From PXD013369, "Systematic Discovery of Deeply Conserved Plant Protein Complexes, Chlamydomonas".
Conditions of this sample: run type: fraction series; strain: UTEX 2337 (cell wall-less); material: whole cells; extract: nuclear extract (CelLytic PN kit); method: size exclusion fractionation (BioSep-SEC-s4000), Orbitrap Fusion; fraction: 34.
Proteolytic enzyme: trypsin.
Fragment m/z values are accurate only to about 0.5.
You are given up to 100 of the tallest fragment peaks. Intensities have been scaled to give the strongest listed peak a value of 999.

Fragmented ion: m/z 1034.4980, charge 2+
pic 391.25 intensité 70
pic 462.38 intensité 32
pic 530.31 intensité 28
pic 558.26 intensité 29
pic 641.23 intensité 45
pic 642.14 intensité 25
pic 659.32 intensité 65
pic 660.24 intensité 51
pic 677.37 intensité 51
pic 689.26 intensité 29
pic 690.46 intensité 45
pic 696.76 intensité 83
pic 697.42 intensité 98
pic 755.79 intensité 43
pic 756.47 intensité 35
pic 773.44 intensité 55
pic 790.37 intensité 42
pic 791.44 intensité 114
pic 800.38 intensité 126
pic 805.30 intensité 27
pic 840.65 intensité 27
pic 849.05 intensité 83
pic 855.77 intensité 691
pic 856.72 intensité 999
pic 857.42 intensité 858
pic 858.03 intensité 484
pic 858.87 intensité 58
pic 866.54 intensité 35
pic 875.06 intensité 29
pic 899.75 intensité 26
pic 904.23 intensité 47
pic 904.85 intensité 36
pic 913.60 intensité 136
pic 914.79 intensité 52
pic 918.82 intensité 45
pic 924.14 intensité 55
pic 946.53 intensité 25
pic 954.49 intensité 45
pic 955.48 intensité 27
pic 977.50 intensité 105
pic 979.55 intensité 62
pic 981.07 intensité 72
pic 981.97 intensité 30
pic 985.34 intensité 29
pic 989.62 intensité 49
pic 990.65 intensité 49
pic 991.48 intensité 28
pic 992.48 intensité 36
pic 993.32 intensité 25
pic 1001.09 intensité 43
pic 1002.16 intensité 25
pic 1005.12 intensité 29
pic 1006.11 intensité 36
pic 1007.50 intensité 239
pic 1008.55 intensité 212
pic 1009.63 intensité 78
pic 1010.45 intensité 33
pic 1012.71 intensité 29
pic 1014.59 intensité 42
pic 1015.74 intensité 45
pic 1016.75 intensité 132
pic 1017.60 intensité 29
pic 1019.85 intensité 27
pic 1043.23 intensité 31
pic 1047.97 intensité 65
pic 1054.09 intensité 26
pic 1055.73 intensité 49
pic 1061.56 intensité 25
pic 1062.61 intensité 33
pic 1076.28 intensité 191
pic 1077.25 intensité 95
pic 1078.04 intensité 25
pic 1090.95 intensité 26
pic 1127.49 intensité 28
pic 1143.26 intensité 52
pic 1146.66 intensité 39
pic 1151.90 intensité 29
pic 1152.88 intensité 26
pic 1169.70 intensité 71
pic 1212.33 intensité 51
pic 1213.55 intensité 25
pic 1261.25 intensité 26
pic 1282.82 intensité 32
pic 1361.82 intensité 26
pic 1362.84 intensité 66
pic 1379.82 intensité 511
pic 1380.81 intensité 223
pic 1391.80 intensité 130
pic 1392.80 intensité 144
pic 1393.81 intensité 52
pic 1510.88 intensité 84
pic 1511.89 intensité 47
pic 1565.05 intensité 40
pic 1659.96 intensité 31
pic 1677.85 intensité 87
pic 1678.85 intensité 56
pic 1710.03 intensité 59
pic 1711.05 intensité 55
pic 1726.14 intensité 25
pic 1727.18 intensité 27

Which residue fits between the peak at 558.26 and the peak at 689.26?
That is a gap of 131.00, so it matches methionine (M) (residue mass 131.04).

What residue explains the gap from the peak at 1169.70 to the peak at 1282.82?
Observed difference: 113.12. Matching residue: leucine or isoleucine (L/I). Residue mass: 113.08.

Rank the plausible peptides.
LEEGEMPLNTYSNKAPFK [0.98]

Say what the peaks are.
391.25: y3 +PFK; 462.38: y4 +A; 791.44: y7 +SNK; 954.49: y8 +Y; 1169.70: y10 +NT; 1282.82: y11 +L; 1379.82: y12 +P; 690.46: y12(2+); 1510.88: y13 +M; 849.05: y15(2+) +GE; 913.60: y16(2+) +E; 558.26: b5; 689.26: b6 +M; 1677.85: b15; 1361.82: y12-H2O; 1362.84: y12-NH3; 530.31: a5; 955.48: y8 M+1; 1380.81: y12 M+1; 1511.89: y13 M+1